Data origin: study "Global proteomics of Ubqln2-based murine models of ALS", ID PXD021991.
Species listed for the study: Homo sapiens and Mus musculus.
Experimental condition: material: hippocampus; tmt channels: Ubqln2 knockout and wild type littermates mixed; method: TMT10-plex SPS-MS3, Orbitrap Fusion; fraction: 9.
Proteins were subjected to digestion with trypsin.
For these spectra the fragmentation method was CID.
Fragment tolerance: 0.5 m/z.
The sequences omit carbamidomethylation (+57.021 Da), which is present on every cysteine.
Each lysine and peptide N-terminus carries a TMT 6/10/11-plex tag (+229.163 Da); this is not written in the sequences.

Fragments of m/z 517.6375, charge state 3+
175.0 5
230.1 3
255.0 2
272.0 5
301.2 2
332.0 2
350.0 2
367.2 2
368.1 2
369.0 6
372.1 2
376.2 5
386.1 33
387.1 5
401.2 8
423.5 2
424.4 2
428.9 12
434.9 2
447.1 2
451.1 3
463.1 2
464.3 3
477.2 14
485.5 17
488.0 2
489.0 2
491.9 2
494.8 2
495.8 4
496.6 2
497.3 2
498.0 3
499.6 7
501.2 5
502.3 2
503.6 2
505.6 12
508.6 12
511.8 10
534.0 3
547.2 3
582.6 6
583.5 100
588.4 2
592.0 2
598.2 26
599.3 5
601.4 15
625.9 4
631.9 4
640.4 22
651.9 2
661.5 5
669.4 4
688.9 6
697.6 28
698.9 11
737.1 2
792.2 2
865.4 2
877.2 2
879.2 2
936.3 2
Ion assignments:
175.0 → y1
272.0 → y2
301.2 → b1
372.1 → b2
386.1 → y3
387.1 → y3 M+1
477.2 → y8(2+) or b7(2+)
485.5 → b3
501.2 → y4
502.3 → y4 M+1
511.8 → prec-H2O(3+)
583.5 → b9(2+)
598.2 → y5
599.3 → y5 M+1
625.9 → y11(2+)
640.4 → b10(2+)
669.4 → b5
688.9 → b11(2+)
Putative IDs:
1) AAIIAQRPDNPR (prob. 99%)
Mods: only the fixed ones; Monoisotopic mass: 1549.8892 Da; Precursor mass error: +1.0 ppm; Explained intensity: 57%; Bonds covered: 9 of 11; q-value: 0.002; Neutral mass: 1549.891 Da; Order not shown by the fragments: I4-A5, Q6-R7